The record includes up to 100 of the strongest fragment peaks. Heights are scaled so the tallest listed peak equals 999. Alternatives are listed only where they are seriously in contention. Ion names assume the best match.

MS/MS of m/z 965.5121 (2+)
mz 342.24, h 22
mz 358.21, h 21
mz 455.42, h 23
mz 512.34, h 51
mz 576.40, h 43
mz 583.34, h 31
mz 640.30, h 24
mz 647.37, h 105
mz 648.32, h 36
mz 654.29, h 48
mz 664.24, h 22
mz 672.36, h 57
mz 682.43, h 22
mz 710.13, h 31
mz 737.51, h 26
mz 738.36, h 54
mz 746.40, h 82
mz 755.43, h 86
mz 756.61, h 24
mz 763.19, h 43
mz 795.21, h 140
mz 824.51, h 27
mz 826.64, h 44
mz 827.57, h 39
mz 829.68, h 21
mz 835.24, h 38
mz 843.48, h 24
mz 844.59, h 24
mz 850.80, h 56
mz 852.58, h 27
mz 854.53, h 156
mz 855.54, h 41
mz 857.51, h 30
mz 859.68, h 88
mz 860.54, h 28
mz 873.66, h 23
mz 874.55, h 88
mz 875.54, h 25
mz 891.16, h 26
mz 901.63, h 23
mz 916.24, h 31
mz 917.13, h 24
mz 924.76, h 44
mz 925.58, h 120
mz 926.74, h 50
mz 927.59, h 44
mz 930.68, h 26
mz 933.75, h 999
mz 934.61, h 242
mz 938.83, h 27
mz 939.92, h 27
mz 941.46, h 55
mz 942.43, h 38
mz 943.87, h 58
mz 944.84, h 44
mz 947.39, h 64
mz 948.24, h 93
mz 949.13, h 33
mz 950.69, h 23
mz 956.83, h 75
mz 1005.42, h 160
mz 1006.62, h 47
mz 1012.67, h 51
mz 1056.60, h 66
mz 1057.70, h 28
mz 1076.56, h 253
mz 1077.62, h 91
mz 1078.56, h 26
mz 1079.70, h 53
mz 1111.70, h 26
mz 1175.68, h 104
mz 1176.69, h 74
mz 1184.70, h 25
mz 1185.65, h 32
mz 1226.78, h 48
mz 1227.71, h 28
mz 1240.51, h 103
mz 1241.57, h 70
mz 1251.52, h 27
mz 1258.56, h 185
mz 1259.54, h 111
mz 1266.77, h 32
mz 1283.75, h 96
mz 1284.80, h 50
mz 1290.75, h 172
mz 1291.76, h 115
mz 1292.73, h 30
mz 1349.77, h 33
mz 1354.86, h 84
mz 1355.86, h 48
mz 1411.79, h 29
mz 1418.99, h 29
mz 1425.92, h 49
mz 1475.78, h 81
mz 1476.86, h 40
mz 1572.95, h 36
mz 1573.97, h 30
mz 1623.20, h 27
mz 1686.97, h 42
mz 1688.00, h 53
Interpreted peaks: {"342.24": "b_3", "358.21": "y_3", "455.42": "b_4", "512.34": "b_5", "576.40": "y_5", "647.37": "y_6", "648.32": "y_6 isotope", "737.51": "b_7-H2O", "746.40": "y_7", "755.43": "b_7", "756.61": "b_7 isotope", "795.21": "y_15 2+", "826.64": "a_8", "854.53": "b_8", "855.54": "b_8 isotope", "857.51": "y_8-NH3", "859.68": "y_16 2+", "874.55": "y_8", "875.54": "y_8 isotope", "925.58": "b_9", "926.74": "b_9 isotope", "1005.42": "y_9", "1056.60": "b_10", "1057.70": "b_10 isotope", "1076.56": "y_10", "1077.62": "y_10 isotope", "1175.68": "y_11", "1176.69": "y_11 isotope", "1184.70": "b_11", "1266.77": "b_12-NH3", "1283.75": "b_12", "1284.80": "b_12 isotope", "1290.75": "y_12", "1291.76": "y_12 isotope", "1354.86": "b_13", "1355.86": "b_13 isotope", "1425.92": "b_14", "1475.78": "y_14", "1476.86": "y_14 isotope", "1572.95": "b_15", "1573.97": "b_15 isotope", "1686.97": "b_16", "1688.00": "b_16 isotope"}
Top hit: VLELGKDVAMQVAAM(+15.99)NPK
Estimated probability: 0.99
Formula: C83H144N22O26S2; Calculated mass: 1929.0064 Da; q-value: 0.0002; Protein match: Elongation factor Ts (tsf, Q185S9); Neutral mass: 1929.010 Da; Residues the ladder does not order: V1-L2, P17-K18

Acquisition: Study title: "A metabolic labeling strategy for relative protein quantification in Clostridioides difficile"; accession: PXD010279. The sample is from Clostridioides difficile 630. The digesting enzyme was trypsin. Fragmentation was carried out by CID, with LTQ Orbitrap Velos as the instrument. Fragment tolerance: 0.5 m/z.